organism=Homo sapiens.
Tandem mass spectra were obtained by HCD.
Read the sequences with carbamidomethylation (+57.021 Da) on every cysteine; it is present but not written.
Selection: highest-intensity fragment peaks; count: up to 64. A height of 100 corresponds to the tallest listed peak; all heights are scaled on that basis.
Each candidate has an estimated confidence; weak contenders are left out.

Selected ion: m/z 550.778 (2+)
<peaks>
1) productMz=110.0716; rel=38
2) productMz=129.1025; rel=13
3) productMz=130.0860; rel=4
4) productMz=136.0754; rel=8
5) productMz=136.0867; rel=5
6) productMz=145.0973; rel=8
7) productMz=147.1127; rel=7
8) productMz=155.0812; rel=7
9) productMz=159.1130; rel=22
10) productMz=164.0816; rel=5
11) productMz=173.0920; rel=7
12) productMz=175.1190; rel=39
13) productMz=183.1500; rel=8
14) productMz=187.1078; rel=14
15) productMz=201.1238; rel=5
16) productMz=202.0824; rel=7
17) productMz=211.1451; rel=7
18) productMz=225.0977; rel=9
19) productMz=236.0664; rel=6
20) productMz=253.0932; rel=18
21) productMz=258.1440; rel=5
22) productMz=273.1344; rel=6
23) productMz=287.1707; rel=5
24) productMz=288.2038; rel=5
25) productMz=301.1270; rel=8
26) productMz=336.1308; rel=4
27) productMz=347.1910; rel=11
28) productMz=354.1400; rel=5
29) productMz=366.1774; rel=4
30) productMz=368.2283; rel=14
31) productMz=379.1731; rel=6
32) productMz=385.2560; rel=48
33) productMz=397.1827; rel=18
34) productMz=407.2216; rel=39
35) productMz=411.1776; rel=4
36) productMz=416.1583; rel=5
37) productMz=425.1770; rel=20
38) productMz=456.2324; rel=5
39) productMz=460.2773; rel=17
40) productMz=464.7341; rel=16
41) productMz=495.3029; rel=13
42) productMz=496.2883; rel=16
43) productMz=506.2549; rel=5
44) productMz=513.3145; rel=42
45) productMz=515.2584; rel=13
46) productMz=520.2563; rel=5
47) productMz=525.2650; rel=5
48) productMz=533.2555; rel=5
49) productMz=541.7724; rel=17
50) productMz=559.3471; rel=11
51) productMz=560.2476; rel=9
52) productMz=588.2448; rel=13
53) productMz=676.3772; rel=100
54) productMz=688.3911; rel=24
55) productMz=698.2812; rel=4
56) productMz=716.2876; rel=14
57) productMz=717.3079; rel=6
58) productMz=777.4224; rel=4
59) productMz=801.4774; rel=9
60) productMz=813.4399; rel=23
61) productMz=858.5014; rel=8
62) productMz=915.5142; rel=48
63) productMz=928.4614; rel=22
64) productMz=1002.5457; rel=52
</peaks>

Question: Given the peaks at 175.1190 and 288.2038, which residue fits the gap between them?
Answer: With a residue mass of 113.0841, leucine or isoleucine (L/I) matches the gap of 113.0848.

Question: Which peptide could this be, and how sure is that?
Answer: {"ATDHYQPLR": "99%"}

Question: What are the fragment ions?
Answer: 110.0716 immonium H, 136.0754 immonium Y, 145.0973 a2, 155.0812 b2-H2O, 173.0920 b2, 175.1190 y1, 183.1500 int. PL-CO, 211.1451 int. PL, 225.0977 int. DH-CO, 253.0932 int. DH, 273.1344 int. HY-CO, 288.2038 y2, 301.1270 int. HY, 336.1308 int. TDH-H2O, 354.1400 int. TDH, 368.2283 y3-NH3, 385.2560 y3, 397.1827 a4, 407.2216 y6^2, 416.1583 int. DHY, 425.1770 b4, 464.7341 y7^2, 495.3029 y4-H2O, 496.2883 y4-NH3, 506.2549 y8-H2O^2, 513.3145 y4, 515.2584 y8^2, 541.7724 parent-H2O^2, 560.2476 a5, 588.2448 b5, 676.3772 y5, 813.4399 y6, 928.4614 y7

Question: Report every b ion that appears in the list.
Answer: b2, b4 and b5.

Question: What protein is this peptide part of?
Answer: Transcription initiation factor TFIID subunit 5 (TAF5, Q15542), residues 613 to 621.